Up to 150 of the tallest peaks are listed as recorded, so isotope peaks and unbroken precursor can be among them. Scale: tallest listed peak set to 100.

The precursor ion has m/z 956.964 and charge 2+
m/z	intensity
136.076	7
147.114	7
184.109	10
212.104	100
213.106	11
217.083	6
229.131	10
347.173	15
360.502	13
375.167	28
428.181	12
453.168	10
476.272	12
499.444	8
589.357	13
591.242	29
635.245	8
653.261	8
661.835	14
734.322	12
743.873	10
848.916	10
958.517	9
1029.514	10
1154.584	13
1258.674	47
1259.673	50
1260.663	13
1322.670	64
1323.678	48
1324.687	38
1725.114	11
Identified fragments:
m/z 136.08: immonium Y
m/z 147.11: y1
m/z 217.08: b2
m/z 375.17: int. PNY
m/z 428.18: b4
m/z 476.27: y4
m/z 589.36: y5
m/z 591.24: b5
m/z 661.84: y12^2+
m/z 848.92: y15^2+
m/z 1154.58: y10
m/z 1258.67: y12-CH4SO
m/z 1259.67: y12-CH4SO 13C
m/z 1322.67: y12
m/z 1323.68: y12 13C
m/z 1324.69: y12 13C2
Potential peptides:
1. TDPNYPAGFM[+15.9949]DVISIEK (prob. 90%)
Bonds covered: 7 of 16
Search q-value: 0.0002
Protein's organism: Dictyostelium discoideum
Measured neutral mass: 1911.913 Da

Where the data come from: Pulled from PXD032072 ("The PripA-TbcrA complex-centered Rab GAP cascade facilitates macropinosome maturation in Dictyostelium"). The biological material was derived from Dictyostelium discoideum. Enzyme: trypsin. Run on Q Exactive, fragmented with HCD.